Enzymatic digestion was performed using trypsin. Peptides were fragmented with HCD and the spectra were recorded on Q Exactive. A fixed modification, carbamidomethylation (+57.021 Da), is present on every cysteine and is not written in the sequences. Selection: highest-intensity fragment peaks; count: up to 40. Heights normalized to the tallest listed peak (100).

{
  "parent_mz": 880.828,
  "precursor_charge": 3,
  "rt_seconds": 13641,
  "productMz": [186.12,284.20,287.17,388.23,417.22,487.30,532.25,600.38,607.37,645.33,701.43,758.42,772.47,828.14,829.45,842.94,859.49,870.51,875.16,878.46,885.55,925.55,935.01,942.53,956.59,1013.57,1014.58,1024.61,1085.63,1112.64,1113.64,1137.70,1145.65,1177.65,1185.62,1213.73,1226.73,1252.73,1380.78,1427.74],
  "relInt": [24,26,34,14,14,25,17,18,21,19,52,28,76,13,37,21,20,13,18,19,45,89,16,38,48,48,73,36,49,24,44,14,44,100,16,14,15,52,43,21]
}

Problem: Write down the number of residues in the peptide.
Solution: Peptide length = 24 residues.

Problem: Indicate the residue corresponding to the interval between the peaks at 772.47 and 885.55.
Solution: The match is leucine or isoleucine (L/I): gap 113.08, residue mass 113.08.

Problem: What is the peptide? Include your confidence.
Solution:
1. TGKPLM[Oxidation]IIAEDIEKEALATLVVNR: 99%

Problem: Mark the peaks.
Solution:
m/z 388.23: y3 +VNR
m/z 487.30: y4 +V
m/z 600.38: y5 +L
m/z 701.43: y6 +T
m/z 772.47: y7 +A
m/z 885.55: y8 +L
m/z 956.59: y9 +A
m/z 1085.63: y10 +E
m/z 1213.73: y11 +K
m/z 607.37: y11²⁺
m/z 942.53: y17²⁺
m/z 1177.65: y21²⁺
m/z 828.14: y22³⁺ +K
m/z 287.17: b3 +TGK
m/z 870.51: b8
m/z 1185.62: b11 +AED
m/z 1427.74: b13 +IE
m/z 842.94: b15²⁺ +KE
m/z 878.46: b16²⁺ +A
m/z 935.01: b17²⁺ +L
m/z 1145.65: y21-CH4SO²⁺
m/z 859.49: prec-CH4SO³⁺
m/z 875.16: prec-NH3³⁺
m/z 186.12: internal GK